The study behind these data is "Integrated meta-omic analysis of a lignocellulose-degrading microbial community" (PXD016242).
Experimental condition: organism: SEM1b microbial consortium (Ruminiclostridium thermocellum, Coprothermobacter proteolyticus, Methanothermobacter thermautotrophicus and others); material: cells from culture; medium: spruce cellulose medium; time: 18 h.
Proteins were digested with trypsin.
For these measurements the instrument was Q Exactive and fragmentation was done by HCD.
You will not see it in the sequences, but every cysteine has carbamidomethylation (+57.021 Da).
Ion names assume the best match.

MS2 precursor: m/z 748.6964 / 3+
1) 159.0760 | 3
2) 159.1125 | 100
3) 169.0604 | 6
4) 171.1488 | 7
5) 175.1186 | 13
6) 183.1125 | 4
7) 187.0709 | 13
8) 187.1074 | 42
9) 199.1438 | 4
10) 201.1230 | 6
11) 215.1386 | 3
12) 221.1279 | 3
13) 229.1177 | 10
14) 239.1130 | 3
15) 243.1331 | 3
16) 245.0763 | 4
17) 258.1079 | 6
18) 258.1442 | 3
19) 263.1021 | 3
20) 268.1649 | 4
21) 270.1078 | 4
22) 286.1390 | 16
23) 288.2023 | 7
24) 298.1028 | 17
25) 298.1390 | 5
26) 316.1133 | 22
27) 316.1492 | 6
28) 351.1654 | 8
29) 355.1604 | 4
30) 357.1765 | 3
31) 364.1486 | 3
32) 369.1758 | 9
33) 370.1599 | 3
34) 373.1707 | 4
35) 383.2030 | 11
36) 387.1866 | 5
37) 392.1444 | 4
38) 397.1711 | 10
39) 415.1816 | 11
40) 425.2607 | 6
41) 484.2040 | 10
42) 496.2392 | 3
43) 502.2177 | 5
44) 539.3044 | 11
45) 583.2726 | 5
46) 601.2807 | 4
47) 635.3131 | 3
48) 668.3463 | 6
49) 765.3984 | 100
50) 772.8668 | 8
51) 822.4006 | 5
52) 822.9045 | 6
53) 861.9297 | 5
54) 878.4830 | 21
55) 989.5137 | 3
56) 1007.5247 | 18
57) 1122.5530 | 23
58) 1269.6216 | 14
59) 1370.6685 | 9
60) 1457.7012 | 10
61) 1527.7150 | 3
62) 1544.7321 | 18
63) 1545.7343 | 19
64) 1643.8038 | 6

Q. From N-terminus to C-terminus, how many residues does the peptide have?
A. 20 amino acid residues.

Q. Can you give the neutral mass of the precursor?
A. It comes to 2243.067 Da, via (m/z − 1.00728) × 3.

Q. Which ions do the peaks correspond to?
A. 175.1186 y1 +R, 288.2023 y2 +L, 425.2607 y3 +H, 539.3044 y4 +N, 668.3463 y5 +E, 765.3984 y6 +P, 383.2030 y6^2+, 878.4830 y7 +L, 1007.5247 y8 +E, 1269.6216 y10 +FD, 635.3131 y10^2+, 1370.6685 y11 +T, 1457.7012 y12 +S, 1544.7321 y13 +S, 772.8668 y13^2+, 1643.8038 y14 +V, 822.4006 y14^2+, 187.1074 b2 +SV, 316.1492 b3 +E, 373.1707 b4 +G, 502.2177 b5 +E, 601.2807 b6 +V, 989.5137 y8-H2O, 1527.7150 y13-NH3, 298.1390 b3-H2O, 355.1604 b4-H2O, 484.2040 b5-H2O, 583.2726 b6-H2O, 159.1125 a2, 159.0760 internal EG-CO, 169.0604 internal EG-H2O, 171.1488 internal VV-CO, 187.0709 internal EG, 199.1438 internal VV, 201.1230 internal VE-CO, 215.1386 internal EL-CO, 229.1177 internal VE, 243.1331 internal EL, 245.0763 internal DE, 263.1021 internal FD, 286.1390 internal VEG, 298.1028 internal EGE-H2O, 316.1133 internal EGE, 364.1486 internal TFD, 392.1444 internal FDE, 415.1816 internal VEGE, 822.9045 y14^2+ M+1, 1545.7343 y13 M+1

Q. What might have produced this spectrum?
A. SVEGEVVSSTFDELPENHLR
How sure: 0.99

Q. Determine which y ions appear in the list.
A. y1, y2, y3, y4, y5, y6, y7, y8, y10, y11, y12, y13 and y14.

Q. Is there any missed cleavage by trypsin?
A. There are none.

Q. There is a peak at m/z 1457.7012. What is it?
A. m/z 1457.7012 = y12; the last 12 residues (STFDELPENHLR), charge 1+.